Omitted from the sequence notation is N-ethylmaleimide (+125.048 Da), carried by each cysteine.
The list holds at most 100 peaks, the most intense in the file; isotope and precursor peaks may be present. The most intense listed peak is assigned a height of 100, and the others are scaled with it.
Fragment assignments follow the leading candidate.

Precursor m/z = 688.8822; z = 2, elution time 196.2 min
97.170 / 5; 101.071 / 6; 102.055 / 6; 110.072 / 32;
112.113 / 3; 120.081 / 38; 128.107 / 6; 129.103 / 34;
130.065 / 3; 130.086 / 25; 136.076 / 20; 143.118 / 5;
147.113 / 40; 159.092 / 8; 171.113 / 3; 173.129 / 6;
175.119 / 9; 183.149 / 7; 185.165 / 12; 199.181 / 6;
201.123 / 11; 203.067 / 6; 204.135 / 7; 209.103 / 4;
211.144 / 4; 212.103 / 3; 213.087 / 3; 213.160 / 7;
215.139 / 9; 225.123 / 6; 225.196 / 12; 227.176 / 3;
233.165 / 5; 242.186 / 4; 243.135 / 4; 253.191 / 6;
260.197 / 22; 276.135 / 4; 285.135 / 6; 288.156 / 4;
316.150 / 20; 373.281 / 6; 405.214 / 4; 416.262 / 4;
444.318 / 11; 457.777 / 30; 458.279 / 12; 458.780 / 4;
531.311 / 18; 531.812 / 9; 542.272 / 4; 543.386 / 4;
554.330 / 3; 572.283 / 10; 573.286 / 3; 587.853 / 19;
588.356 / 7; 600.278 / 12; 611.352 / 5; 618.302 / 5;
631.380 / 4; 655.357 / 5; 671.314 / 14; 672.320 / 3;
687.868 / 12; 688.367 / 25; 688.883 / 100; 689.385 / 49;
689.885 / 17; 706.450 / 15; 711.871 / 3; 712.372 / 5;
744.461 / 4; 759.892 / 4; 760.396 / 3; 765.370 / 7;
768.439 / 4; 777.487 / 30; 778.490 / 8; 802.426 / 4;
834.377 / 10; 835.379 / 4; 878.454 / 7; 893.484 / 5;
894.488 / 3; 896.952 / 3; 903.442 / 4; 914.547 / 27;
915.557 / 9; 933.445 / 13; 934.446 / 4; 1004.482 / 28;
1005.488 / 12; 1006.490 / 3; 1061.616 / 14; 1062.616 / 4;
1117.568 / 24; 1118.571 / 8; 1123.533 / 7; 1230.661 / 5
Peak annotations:
| m/z | ion |
|---|---|
| 147.11 | y(1) |
| 260.20 | y(2) |
| 373.28 | y(3) |
| 444.32 | y(4) |
| 543.39 | y(5) |
| 706.45 | y(6) |
| 777.49 | y(7) |
| 914.55 | y(8) |
| 457.78 | y(8)++ |
| 1061.62 | y(9) |
| 531.31 | y(9)++ |
| 587.85 | y(10)++ |
| 203.07 | b(2) |
| 316.15 | b(3) |
| 600.28 | b(5) |
| 671.31 | b(6) |
| 834.38 | b(7) |
| 933.45 | b(8) |
| 1004.48 | b(9) |
| 1117.57 | b(10) |
| 1230.66 | b(11) |
| 129.10 | y(1)-H2O |
| 130.09 | y(1)-NH3 |
| 242.19 | y(2)-H2O |
| 288.16 | a(3) |
| 572.28 | a(5) |
| 688.88 | p++ |
| 143.12 | int(VA-CO) |
| 171.11 | int(VA) |
| 199.18 | int(LL-CO) |
| 209.10 | int(HA) |
| 227.18 | int(LL) |
| 285.14 | int(FH) |
| 405.21 | int(AYVA) |
| 110.07 | immonium H |
| 120.08 | immonium F |
| 136.08 | immonium Y |
| 458.28 | y(8)++ 13C |
| 458.78 | y(8)++ 13C2 |
| 531.81 | y(9)++ 13C |
| 573.29 | a(5) 13C |
| 588.36 | y(10)++ 13C |
| 672.32 | b(6) 13C |
| 689.39 | p++ 13C |
| 689.89 | p++ 13C2 |
| 778.49 | y(7) 13C |
| 835.38 | b(7) 13C |
| 915.56 | y(8) 13C |
| 934.45 | b(8) 13C |
| 1005.49 | b(9) 13C |
| 1006.49 | b(9) 13C2 |
| 1062.62 | y(9) 13C |
| 1118.57 | b(10) 13C |
Peptide call: SDIFHAYVALLK
Estimated probability: 99%
Other candidates: none found
Calculated mass: 1375.7500 Da
Matched intensity: 74%
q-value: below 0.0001
Source protein: Cullin-associated NEDD8-dissociated protein 1 (Cand1, Q9VKY2)
Location: 388-399
Protein's organism: Drosophila melanogaster
Precursor neutral mass: 1375.750 Da

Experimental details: Sampled organism(s): Drosophila melanogaster. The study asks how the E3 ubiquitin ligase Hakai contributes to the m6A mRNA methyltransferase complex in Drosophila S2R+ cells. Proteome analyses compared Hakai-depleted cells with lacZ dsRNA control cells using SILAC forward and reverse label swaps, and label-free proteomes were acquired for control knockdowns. The sample: strain: S2R+; material: cells; genotype: control knockdown (lacZ dsRNA). The peptides result from digestion with trypsin. Tandem mass spectra were obtained on Q Exactive Plus by means of HCD fragmentation.